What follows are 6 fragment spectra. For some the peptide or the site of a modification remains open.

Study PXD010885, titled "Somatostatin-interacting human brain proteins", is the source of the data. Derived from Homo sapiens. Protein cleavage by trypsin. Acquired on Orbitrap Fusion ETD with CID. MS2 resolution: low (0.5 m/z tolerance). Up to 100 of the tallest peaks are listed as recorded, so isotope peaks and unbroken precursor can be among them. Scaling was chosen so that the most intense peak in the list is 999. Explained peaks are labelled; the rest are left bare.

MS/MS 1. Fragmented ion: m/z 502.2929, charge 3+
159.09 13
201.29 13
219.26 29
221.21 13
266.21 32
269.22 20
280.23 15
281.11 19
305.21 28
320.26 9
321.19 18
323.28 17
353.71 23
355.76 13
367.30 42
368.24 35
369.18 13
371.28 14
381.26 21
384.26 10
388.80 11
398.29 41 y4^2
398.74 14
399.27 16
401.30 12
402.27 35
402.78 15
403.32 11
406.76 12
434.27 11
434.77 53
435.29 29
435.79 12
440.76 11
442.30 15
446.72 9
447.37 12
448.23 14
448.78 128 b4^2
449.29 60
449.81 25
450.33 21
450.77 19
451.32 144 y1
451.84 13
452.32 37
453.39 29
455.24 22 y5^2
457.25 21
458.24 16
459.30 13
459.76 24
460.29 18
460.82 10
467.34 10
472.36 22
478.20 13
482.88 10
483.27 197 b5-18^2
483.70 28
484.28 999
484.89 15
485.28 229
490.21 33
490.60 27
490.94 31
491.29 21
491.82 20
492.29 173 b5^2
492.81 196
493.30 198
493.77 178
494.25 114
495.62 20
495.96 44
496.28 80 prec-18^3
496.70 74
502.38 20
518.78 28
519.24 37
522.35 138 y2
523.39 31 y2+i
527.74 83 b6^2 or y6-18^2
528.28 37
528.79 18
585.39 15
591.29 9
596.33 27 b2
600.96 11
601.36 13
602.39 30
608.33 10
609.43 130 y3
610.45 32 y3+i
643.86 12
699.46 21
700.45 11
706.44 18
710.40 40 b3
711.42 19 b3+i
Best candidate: K[iTRAQ8plex]YNWSAK[iTRAQ8plex] - 55%; [iTRAQ8plex]-KYNWSAK[iTRAQ8plex] - 10%

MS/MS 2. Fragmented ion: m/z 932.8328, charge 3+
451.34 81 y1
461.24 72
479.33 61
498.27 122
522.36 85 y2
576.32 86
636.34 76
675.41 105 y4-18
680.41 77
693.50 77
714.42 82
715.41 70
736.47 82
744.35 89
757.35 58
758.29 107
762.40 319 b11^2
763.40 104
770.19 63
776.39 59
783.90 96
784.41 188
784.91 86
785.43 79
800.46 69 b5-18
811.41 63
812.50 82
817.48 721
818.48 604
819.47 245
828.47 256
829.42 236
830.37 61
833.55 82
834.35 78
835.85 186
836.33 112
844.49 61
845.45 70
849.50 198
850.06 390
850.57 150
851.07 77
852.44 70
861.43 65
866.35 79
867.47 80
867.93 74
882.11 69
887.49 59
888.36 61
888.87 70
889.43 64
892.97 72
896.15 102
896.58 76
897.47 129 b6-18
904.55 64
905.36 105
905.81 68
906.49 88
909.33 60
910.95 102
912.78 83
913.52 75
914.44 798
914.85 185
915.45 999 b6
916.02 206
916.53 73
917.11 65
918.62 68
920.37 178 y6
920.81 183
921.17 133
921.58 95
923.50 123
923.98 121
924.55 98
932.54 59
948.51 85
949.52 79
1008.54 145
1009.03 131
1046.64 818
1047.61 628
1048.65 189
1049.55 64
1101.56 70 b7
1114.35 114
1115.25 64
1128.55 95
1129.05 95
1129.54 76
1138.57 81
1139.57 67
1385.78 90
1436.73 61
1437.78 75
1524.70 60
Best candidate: [iTRAQ8plex]-LSDPTPWTAHLGMYVQGNAK[iTRAQ8plex] at M+2 - 55%; [iTRAQ8plex]-GYFIQPTVFGDVQDGMTIAK[iTRAQ8plex] at M+1 - 10%

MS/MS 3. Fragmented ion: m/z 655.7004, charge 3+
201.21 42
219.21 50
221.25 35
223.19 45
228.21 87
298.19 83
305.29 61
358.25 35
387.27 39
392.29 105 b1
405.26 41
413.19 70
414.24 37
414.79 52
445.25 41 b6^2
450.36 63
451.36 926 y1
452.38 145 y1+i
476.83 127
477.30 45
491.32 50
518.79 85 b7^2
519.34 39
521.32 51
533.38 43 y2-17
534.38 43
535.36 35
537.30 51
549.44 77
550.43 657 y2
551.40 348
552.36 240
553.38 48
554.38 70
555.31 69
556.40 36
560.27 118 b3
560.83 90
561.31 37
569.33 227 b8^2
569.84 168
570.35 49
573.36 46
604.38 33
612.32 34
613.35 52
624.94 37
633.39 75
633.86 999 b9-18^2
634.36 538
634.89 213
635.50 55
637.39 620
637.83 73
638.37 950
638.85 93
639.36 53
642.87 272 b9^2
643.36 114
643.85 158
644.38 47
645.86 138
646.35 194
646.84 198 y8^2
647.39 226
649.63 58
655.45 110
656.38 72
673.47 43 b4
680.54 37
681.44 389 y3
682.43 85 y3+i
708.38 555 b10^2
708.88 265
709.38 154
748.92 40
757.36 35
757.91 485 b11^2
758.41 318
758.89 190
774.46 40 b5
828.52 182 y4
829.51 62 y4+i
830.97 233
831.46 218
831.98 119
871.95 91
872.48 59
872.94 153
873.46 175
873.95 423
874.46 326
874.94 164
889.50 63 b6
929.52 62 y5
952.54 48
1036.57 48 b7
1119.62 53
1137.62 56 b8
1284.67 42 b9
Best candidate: [iTRAQ8plex]-SPALTDFTFMVK[iTRAQ8plex] - 99%
Mass error: -5.5 ppm; Intensity explained: 38%; Organism: Homo sapiens; Order not fixed by the main ion series: P2-A3

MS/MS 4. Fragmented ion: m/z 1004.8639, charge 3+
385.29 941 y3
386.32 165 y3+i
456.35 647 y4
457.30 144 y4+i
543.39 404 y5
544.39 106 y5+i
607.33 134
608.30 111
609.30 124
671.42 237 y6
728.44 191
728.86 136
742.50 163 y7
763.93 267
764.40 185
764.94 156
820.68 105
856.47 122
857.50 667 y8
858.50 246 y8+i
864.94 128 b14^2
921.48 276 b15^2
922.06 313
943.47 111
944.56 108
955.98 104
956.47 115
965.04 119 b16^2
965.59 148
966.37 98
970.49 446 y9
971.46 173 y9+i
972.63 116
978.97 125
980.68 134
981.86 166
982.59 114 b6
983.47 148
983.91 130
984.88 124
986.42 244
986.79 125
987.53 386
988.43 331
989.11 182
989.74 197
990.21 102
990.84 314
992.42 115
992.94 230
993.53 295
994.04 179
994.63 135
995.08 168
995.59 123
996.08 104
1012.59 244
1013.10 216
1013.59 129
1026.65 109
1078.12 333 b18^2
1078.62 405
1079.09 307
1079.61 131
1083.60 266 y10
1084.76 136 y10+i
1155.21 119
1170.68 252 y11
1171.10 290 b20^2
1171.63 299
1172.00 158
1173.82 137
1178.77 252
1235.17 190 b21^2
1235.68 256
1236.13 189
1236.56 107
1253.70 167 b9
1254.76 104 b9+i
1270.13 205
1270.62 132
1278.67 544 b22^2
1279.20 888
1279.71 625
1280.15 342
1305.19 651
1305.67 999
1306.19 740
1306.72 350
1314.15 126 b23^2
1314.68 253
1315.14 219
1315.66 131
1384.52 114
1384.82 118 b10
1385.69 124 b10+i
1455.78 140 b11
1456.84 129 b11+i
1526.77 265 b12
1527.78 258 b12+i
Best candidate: [iTRAQ8plex]-VAGTWYSLAMAASDISLLDAQSAPLR at M+1 - 90%
Intensity explained: 35%; Organism: Bos taurus; Order not fixed by the main ion series: V1-Y6, S7-A9, S13-D14, P24-R26

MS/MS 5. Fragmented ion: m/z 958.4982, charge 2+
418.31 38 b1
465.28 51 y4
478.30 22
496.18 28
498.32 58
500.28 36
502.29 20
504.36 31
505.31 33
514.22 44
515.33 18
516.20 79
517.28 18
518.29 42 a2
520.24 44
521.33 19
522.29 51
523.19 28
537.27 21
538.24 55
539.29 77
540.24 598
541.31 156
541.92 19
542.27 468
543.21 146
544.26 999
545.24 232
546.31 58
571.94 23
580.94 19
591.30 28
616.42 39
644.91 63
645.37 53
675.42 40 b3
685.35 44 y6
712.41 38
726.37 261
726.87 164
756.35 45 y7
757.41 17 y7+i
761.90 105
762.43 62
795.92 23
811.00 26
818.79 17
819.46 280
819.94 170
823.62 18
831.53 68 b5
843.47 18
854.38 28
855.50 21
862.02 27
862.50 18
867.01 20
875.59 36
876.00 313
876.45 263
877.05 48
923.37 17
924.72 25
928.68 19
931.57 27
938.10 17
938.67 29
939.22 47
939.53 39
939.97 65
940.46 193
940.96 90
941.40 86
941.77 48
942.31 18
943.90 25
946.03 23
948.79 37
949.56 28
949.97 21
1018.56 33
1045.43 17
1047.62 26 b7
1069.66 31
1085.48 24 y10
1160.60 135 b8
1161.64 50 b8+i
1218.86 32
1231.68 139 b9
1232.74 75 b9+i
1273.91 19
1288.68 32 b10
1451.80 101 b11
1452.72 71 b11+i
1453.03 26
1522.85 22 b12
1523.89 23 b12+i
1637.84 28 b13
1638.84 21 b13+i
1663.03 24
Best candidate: [iTRAQ8plex]-IQEGVESLAGYADIF - 90%
Mass error: -3.3 ppm; Intensity explained: 14%; Organism: Homo sapiens; Order not fixed by the main ion series: Q2-E3, G4-V5, E6-S7, I14-F15

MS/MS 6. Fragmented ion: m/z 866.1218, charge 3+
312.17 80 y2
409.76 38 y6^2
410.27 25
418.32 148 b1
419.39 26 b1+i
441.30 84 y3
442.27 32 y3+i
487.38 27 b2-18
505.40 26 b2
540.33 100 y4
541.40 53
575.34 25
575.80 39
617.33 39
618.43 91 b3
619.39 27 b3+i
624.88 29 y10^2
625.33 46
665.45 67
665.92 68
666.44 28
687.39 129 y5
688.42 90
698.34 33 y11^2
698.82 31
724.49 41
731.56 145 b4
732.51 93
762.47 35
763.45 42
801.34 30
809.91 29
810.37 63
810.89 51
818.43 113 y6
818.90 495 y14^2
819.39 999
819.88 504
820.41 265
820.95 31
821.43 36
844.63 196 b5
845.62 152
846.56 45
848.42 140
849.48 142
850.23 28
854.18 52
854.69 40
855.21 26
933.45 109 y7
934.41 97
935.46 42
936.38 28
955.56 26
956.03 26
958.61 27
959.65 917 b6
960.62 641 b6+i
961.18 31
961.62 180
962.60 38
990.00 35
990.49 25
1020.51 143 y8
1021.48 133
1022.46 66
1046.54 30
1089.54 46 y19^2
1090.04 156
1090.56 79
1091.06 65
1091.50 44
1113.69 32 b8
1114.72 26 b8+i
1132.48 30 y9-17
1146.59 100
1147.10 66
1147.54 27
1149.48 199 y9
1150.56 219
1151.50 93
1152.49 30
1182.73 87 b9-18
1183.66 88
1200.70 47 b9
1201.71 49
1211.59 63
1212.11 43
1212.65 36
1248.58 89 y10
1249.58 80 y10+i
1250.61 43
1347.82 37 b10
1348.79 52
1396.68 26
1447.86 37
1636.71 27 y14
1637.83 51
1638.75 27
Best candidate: [iTRAQ8plex]-ISLLLDPGSFVESDMFVEHR at M+1 - 99%
Intensity explained: 44%; Organism: Homo sapiens; Order not fixed by the main ion series: P7-G8, H19-R20